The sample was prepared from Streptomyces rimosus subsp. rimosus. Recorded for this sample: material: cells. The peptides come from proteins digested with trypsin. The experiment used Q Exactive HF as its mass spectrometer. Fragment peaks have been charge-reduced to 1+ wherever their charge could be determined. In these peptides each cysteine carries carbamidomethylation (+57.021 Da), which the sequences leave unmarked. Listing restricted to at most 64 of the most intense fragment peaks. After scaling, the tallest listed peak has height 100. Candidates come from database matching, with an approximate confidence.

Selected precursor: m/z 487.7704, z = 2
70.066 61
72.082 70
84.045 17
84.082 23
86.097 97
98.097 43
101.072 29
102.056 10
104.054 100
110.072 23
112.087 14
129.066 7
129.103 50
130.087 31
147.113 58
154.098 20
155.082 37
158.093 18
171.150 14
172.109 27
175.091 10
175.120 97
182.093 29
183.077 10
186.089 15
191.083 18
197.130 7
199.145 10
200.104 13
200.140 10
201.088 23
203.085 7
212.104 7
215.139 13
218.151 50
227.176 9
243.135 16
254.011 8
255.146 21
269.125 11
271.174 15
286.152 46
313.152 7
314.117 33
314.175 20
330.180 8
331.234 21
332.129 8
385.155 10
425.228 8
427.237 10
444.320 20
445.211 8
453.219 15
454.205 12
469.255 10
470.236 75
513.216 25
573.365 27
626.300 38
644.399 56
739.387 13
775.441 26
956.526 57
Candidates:
#1 QAMAELLAK: firm
Modifications: none | Chemical formula: C42H75N11O13S | Calculated mass: 973.5267 Da | Error: -0.4 ppm | Explained intensity: 54% | Protein's organism: Streptomyces rimosus | Precursor neutral mass: 973.526 Da
Fragment matches: y(1) = 147.113, y(2) = 218.151, y(3) = 331.234, y(4) = 444.320, y(5) = 573.365, y(6) = 644.399, y(7) = 775.441, b(2) = 200.104, y(1)-H2O = 129.103, y(1)-NH3 = 130.087, y(2)-H2O = 200.140, b(2)-H2O = 182.093, b(2)-NH3 = 183.077, b(3)-NH3 = 314.117, b(4)-NH3 = 385.155, b(5)-H2O = 513.216, b(6)-H2O = 626.300, b(7)-H2O = 739.387, a(1) = 101.072, a(2) = 172.109, internal AM-CO = 175.091, internal AE = 201.088, internal AM = 203.085, internal EL-CO = 215.139, internal LL = 227.176, internal EL = 243.135, internal MAE = 332.129, internal MAEL = 445.211, immonium E-H2O = 84.045, immonium K-NH3 = 84.082, immonium L/I = 86.097, immonium E = 102.056, immonium M = 104.054